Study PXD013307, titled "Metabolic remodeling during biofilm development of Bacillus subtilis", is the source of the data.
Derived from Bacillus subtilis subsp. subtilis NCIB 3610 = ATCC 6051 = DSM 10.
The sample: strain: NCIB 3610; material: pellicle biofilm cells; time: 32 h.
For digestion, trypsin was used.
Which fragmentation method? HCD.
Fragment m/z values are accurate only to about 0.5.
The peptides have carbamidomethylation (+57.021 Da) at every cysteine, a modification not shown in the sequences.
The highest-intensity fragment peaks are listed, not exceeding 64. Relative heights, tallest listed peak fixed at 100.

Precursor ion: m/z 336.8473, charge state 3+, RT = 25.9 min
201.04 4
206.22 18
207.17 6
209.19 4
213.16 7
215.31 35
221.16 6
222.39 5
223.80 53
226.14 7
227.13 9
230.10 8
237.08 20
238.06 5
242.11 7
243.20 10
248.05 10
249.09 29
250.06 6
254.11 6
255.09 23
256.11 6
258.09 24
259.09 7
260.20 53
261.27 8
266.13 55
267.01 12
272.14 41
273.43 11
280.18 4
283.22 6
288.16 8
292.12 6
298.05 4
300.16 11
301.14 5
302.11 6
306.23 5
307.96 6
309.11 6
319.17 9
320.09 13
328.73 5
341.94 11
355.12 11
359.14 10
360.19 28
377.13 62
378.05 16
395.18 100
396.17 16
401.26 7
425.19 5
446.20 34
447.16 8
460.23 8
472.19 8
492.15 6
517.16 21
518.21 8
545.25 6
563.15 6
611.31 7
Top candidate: HQEPAWLK [0.98]
PTMs: none
Chemical formula: C47H69N13O12
Calculated monoisotopic mass: 1007.5189 Da
Explained intensity: 46%
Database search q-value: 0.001
Source protein: Iron-sulfur cluster assembly protein SufD (sufD, O32165)
Measured neutral mass: 1007.520 Da
Order not fixed by the main ion series: H1-Q2, L7-K8
Matched peaks:
- y3++, 223.80
- y2-NH3+, 243.20
- b2-NH3+, 249.09
- y2+, 260.20
- b2+, 266.13
- b3-H2O+, 377.13
- b3-H2O+ isotope, 378.05
- b3+, 395.18
- b3+ isotope, 396.17
- y3+, 446.20
- y3+ isotope, 447.16
- b4+, 492.15
- b5-H2O+, 545.25